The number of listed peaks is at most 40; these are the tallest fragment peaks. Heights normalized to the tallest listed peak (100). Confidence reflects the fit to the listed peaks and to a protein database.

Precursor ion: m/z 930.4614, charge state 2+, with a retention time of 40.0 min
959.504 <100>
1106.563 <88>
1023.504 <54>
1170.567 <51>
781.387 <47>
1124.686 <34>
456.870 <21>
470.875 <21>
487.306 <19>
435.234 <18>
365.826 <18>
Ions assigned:
959.50 y8-CH4SO
1106.56 y9-CH4SO
1023.50 y8
1170.57 y9
487.31 y4
ID: LEGYNLFLEM[+15.9949]M[+15.9949]AQIR (tentative, 60%)

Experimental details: This one is from Arabidopsis thaliana. Sample conditions: strain: Col-0; time: 2.5 weeks growth; medium: soil, 16 hour photoperiod. The protein sample was treated with trypsin for digestion. Data acquired on Q Exactive.